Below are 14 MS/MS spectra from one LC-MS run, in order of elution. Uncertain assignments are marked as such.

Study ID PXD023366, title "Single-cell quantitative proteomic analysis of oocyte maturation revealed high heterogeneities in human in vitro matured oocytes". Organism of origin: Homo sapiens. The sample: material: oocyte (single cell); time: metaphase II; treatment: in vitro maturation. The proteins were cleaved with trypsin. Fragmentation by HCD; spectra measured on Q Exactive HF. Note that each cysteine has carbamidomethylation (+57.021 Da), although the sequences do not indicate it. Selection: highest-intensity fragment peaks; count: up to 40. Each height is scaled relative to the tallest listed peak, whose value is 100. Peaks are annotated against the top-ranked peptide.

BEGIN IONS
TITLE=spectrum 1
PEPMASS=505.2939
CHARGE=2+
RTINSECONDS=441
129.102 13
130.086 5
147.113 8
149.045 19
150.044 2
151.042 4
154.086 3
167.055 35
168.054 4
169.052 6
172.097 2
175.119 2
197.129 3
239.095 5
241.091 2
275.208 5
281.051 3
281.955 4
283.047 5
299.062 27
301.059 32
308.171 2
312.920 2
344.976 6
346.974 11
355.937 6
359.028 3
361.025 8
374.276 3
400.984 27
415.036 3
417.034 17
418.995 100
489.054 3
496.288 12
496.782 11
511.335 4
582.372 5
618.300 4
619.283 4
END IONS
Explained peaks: 147.113 is y1 | 275.208 is y2 | 374.276 is y3 | 511.335 is y4 | 582.372 is y5 | 129.102 is y1-H2O | 130.086 is y1-NH3 | 618.300 is b6-H2O | 619.283 is b6-NH3 | 496.288 is p-H2O 2+ | 496.782 is p-NH3 2+
Proposed peptide: QGEIAHVKK (0.90)
Mods: none
Mass error: +1.6 ppm
Bond coverage: 5 of 8
Protein match: Keratin, type II cytoskeletal 2 epidermal (KRT2, P35908)
Residues: 407-415
Taxon: Homo sapiens
Precursor neutral mass: 1008.573 Da
Termini: one end was not made by the enzyme

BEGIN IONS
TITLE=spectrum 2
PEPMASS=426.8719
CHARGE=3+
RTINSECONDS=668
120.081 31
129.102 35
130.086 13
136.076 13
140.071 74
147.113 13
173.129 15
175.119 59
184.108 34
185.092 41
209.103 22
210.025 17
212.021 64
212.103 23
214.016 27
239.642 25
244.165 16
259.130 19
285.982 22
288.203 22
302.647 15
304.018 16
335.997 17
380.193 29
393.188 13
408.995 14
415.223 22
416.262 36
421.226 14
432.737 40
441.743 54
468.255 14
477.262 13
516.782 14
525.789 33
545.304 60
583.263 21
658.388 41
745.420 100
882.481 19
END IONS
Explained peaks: 147.113 is y1 | 244.165 is y2 | 583.263 is y10 2+ | 129.102 is y1-H2O | 130.086 is y1-NH3
Proposed peptide: LTNIPSDQQPK plus a calcium ion in place of two protons (+37.947 Da), site not determined (0.35)
Precursor neutral mass: 1277.594 Da

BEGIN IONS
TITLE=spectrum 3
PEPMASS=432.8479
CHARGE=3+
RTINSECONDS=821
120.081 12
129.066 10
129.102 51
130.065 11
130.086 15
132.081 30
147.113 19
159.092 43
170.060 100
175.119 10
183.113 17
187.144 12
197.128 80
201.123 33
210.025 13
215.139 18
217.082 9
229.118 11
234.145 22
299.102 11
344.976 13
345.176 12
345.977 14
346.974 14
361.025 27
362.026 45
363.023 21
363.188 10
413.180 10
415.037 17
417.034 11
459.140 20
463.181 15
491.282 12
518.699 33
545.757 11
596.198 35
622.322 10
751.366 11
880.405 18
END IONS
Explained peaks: 147.113 is y1 | 596.198 is b5 | 129.102 is y1-H2O | 130.086 is y1-NH3 | 518.699 is y8-H2O 2+ | 215.139 is a2
Proposed peptide: IEDGKLYYDK with an iron(III) ion in place of three protons (+52.911 Da); the site is not settled (0.25)
Precursor neutral mass: 1295.522 Da

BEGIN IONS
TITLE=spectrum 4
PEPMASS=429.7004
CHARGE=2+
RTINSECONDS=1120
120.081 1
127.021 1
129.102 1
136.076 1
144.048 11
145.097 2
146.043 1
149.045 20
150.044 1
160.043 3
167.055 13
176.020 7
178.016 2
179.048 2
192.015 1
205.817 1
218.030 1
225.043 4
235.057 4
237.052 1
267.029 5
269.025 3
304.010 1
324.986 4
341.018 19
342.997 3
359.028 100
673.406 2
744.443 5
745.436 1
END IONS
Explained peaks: -
Proposed peptide: no peptide assigned
Precursor neutral mass: 857.386 Da

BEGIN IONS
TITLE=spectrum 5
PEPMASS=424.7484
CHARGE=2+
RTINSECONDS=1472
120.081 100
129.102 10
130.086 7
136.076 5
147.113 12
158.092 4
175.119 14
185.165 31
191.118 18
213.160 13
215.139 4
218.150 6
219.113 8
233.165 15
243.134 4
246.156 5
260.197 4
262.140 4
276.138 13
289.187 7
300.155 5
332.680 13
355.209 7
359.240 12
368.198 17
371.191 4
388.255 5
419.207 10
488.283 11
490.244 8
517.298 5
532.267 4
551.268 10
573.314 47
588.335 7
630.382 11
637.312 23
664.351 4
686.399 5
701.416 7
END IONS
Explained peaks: 147.113 is y1 | 262.140 is y2 | 588.335 is y5 | 368.198 is y6 2+ | 129.102 is y1-H2O | 130.086 is y1-NH3 | 233.165 is a2 | 120.081 is imm F
Proposed peptide: LFLVNN(+0.98)K (0.40)
Precursor neutral mass: 847.482 Da

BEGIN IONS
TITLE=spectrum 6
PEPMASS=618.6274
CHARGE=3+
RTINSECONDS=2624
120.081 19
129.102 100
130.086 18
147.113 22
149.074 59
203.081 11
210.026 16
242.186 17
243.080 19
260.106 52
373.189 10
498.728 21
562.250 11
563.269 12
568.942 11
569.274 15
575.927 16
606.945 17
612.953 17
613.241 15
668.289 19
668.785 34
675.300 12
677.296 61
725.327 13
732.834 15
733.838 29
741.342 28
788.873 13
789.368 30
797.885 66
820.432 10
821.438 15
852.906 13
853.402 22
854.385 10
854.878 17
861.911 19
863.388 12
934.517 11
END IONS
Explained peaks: 147.113 is y1 | 677.296 is y11 2+ | 741.342 is y12 2+ | 797.885 is y13 2+ | 861.911 is y14 2+ | 260.106 is b2 | 373.189 is b3 | 562.250 is b9 2+ | 675.300 is b11 2+ | 854.385 is b14 2+ | 129.102 is y1-H2O | 130.086 is y1-NH3 | 668.289 is y11-H2O 2+ | 668.785 is y11-NH3 2+ | 732.834 is y12-NH3 2+ | 788.873 is y13-H2O 2+ | 789.368 is y13-NH3 2+ | 852.906 is y14-H2O 2+ | 853.402 is y14-NH3 2+ | 243.080 is b2-NH3 | 612.953 is p-NH3 3+ | 242.186 is internal-LK
Proposed peptide: MQLKPMEINPEMLNK + a calcium ion in place of two protons (+37.947 Da) (site open) (0.90)
Protein match: Ubiquitin carboxyl-terminal hydrolase isozyme L1 (UCHL1, P09936)
Residues: 1-15
Taxon: Homo sapiens
Precursor neutral mass: 1852.860 Da

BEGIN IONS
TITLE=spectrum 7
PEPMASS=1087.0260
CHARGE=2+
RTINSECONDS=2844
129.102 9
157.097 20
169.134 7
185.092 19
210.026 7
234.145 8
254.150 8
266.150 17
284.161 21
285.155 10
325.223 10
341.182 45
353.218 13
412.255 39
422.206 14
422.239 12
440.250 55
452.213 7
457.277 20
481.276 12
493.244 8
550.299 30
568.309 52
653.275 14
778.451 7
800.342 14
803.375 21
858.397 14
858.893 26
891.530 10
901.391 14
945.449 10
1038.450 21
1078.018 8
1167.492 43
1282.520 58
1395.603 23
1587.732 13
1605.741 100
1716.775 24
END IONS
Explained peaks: 234.145 is y2 | 422.206 is y4 | 493.244 is y5 | 653.275 is y6 | 800.342 is y7 | 901.391 is y8 | 1038.450 is y9 | 1167.492 is y10 | 1282.520 is y11 | 1395.603 is y12 | 1605.741 is y14 | 803.375 is y14 2+ | 945.449 is y17 2+ | 185.092 is b2 | 284.161 is b3 | 341.182 is b4 | 440.250 is b5 | 568.309 is b6 | 778.451 is b8 | 891.530 is b9 | 129.102 is y1-H2O | 1587.732 is y14-H2O | 1716.775 is y15-NH3 | 858.397 is y15-H2O 2+ | 858.893 is y15-NH3 2+ | 266.150 is b3-H2O | 422.239 is b5-H2O | 550.299 is b6-H2O | 157.097 is a2 | 412.255 is a5 | 1078.018 is p-H2O 2+ | 254.150 is internal-PVG | 285.155 is internal-GVQ | 353.218 is internal-PVGV | 481.276 is internal-PVGVQ
Proposed peptide: SPVGVQPILN(+0.98)EHTFCAGMSK (0.99)
Mods: deamidation on N10
Mass error: +1.4 ppm
Bond coverage: 15 of 19
Protein match: Haptoglobin (HP, P00738)
Residues: 326-345
Taxon: Homo sapiens
Precursor neutral mass: 2172.037 Da

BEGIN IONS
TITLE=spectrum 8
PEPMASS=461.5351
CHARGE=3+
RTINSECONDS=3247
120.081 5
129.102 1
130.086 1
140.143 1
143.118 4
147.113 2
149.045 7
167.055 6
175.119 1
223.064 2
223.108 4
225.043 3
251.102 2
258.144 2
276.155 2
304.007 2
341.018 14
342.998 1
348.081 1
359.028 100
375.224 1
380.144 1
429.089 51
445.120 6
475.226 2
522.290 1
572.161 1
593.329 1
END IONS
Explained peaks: 147.113 is y1 | 276.155 is y2 | 375.224 is y3 | 522.290 is y4 | 593.329 is y5 | 572.161 is b5 | 129.102 is y1-H2O | 130.086 is y1-NH3 | 258.144 is y2-H2O | 143.118 is a2 | 120.081 is imm F
Proposed peptide: AVM(+15.99)DDFAAFVEK with an aluminium ion in place of three protons (+23.958 Da); the site is not settled (0.40)
Precursor neutral mass: 1381.583 Da

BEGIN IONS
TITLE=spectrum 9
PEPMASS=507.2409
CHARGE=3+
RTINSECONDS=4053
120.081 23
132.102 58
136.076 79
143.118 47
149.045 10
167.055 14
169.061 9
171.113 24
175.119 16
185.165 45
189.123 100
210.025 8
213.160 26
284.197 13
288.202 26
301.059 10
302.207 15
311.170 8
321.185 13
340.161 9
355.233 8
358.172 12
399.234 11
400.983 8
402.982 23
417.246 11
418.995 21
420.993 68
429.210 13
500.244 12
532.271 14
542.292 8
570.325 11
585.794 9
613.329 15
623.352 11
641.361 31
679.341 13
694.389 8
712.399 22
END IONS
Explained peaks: 175.119 is y1 | 288.202 is y2 | 417.246 is y3 | 532.271 is y4 | 679.341 is y5 | 585.794 is y10 2+ | 399.234 is y3-H2O | 169.061 is b2-H2O | 120.081 is imm F | 136.076 is imm Y
Proposed peptide: EGYGDALLFDELR with a sodium ion in place of a proton (+21.982 Da); the site is not settled (0.90)
Protein match: Inactive protein-arginine deiminase type-6 (PADI6, Q6TGC4)
Residues: 520-532
Taxon: Homo sapiens
Precursor neutral mass: 1518.701 Da

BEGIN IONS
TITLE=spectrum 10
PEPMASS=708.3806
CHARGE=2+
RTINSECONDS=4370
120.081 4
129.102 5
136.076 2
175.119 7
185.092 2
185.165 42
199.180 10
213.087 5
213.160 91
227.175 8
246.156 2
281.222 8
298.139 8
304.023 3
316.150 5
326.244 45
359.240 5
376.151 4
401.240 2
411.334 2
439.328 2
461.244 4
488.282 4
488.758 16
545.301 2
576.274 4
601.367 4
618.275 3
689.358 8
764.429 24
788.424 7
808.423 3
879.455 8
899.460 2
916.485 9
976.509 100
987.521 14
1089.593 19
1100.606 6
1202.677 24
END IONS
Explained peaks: 175.119 is y1 | 246.156 is y2 | 461.244 is y4 | 576.274 is y5 | 689.358 is y6 | 788.424 is y7 | 916.485 is y8 | 987.521 is y9 | 1100.606 is y10 | 316.150 is b3 | 899.460 is y8-NH3 | 298.139 is b3-H2O
Proposed peptide: N(+0.98)SILAQVLDQSAR (0.85)
Mods: deamidation on N1
Mass error: +3.6 ppm
Bond coverage: 9 of 12
Protein match: Programmed cell death protein 5 (PDCD5, O14737)
Residues: 41-53
Taxon: Homo sapiens
Precursor neutral mass: 1414.747 Da

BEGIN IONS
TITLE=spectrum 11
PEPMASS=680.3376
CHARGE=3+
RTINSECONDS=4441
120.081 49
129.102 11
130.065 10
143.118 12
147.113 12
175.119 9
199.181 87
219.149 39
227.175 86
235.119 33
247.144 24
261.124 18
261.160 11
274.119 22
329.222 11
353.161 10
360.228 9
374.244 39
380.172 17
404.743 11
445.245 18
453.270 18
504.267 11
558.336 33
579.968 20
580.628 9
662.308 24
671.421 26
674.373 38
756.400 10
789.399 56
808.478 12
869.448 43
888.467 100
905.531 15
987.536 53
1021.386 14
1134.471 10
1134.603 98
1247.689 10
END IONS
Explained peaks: 175.119 is y1 | 558.336 is y5 | 671.421 is y6 | 808.478 is y7 | 404.743 is y7 2+ | 905.531 is y8 | 453.270 is y8 2+ | 756.400 is y13 2+ | 869.448 is y15 2+ | 579.968 is y15 3+ | 1021.386 is b8 | 1134.471 is b9 | 274.119 is a2
Proposed peptide: DWPELQDDIPHILAQAR plus a sodium ion in place of a proton (+21.982 Da), site not determined (0.90)
Protein match: NACHT, LRR and PYD domains-containing protein 2 (NLRP2, Q9NX02)
Residues: 265-281
Taxon: Homo sapiens
Precursor neutral mass: 2037.991 Da

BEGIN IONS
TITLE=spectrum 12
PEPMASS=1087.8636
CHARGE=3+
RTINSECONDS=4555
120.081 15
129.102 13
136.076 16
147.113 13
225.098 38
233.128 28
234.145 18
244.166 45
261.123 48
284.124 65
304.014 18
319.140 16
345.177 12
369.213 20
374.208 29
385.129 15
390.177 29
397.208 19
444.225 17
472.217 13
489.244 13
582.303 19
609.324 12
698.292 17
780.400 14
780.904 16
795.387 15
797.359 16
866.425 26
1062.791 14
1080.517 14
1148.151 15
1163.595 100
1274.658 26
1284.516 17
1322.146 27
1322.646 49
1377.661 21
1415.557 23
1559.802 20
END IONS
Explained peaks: 147.113 is y1 | 1274.658 is y12 | 1080.517 is y20 2+ | 1322.146 is y24 2+ | 319.140 is b3 | 390.177 is b4 | 489.244 is b5 | 129.102 is y1-H2O | 1377.661 is y25-NH3 2+ | 472.217 is b5-NH3 | 120.081 is imm F | 1322.646 is y24 2+ 13C
Proposed peptide: FGNAVQPICLPDSDDKVEPGILCLSSGWGK picked at isotope +2 (0.50); or FGNAVQ(+0.98)PICLPDSDDKVEPGILCLSSGWGK picked at isotope +1 (0.10)
Precursor neutral mass: 3260.569 Da (M+2 peak)

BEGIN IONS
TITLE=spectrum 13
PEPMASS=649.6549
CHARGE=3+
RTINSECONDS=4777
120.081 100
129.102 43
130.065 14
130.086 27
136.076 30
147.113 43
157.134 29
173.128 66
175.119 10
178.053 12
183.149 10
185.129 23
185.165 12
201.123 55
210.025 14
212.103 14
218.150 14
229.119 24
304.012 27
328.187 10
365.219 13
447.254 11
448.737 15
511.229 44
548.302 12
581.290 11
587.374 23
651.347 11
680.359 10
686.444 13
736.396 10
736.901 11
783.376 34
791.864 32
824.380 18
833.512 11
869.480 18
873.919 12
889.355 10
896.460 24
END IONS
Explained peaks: 147.113 is y1 | 218.150 is y2 | 365.219 is y3 | 581.290 is y5 | 680.359 is y6 | 824.380 is y15 2+ | 873.919 is y16 2+ | 201.123 is b2 | 129.102 is y1-H2O | 130.086 is y1-NH3 | 173.128 is a2 | 157.134 is internal-LA-CO | 185.129 is internal-LA | 120.081 is imm F
Proposed peptide: SLVASLAEPDFVVTDFAK with a calcium ion in place of two protons (+37.947 Da) (unlocalised) (0.40)
Precursor neutral mass: 1945.943 Da

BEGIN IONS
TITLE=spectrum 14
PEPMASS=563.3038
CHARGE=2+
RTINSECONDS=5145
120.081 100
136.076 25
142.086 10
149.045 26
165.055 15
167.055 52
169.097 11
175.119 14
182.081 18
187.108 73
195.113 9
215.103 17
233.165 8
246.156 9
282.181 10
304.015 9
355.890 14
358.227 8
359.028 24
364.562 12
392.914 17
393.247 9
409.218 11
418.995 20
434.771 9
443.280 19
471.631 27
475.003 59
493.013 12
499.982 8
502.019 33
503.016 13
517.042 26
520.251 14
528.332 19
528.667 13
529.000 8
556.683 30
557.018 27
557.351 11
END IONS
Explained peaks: 182.081 is y1 | 282.181 is b3 | 120.081 is imm F | 136.076 is imm Y
Proposed peptide: IPAIFSPAFY (0.40); or VDEIIFYAR (0.05)
Precursor neutral mass: 1124.593 Da